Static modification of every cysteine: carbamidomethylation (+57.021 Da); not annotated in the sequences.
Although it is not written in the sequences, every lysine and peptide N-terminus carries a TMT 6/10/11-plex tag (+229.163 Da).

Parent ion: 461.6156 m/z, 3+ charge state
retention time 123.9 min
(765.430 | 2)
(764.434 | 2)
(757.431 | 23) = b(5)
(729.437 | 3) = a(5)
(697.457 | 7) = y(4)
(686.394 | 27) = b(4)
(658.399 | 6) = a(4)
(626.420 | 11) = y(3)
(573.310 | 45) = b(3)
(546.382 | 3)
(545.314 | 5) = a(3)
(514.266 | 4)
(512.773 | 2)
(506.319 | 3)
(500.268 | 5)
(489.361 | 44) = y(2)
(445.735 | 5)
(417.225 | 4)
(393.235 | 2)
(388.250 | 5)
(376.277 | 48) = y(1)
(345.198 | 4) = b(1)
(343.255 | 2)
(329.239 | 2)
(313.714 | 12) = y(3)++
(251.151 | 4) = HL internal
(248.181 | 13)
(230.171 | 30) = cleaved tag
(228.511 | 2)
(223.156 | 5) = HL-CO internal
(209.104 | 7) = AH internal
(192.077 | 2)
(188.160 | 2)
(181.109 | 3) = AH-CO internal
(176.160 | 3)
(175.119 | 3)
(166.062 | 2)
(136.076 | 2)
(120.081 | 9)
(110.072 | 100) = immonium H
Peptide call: DDLIAHLK
Est. probability: 0.99
Formula: C57[13C]8H109N13[15N]2O17 | Error: -6.2 ppm | Explained intensity: 83% | Backbone bonds with an ion: 6 of 7 | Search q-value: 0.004 | From protein: Homoserine dehydrogenase (HOM6, P31116) | Protein positions: 74-81 | Species: Saccharomyces cerevisiae | Measured neutral mass: 1381.825 Da | Specificity: one end was not made by the enzyme

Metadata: In terms of species, the sample is from Saccharomyces cerevisiae. Sample details: strain: BY4743 (diploid); material: isolated nuclei. The enzyme used for digestion was trypsin. The instrument used was Q Exactive.